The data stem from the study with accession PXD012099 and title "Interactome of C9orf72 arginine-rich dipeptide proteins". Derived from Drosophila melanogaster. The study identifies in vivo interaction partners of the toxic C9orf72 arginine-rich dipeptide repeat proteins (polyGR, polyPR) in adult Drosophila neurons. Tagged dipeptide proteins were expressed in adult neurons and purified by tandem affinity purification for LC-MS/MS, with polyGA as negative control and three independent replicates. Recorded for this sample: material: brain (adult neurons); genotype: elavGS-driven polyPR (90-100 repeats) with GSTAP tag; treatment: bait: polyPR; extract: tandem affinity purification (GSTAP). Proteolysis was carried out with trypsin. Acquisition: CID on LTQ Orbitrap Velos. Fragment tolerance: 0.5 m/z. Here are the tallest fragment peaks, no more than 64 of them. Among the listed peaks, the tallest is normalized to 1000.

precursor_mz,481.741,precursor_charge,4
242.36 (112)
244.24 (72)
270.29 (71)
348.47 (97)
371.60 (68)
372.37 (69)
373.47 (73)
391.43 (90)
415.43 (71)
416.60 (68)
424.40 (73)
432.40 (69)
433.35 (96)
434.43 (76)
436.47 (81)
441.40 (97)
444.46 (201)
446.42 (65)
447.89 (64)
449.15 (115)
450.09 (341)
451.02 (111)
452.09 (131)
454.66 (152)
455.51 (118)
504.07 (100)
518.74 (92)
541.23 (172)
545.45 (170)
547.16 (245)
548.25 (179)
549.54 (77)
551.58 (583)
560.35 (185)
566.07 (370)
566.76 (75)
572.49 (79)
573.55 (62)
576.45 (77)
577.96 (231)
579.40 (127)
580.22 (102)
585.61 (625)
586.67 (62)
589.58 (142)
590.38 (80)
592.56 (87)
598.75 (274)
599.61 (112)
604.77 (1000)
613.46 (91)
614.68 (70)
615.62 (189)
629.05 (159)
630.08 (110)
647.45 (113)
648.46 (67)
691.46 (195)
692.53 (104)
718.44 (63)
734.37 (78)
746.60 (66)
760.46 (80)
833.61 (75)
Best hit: no reliable match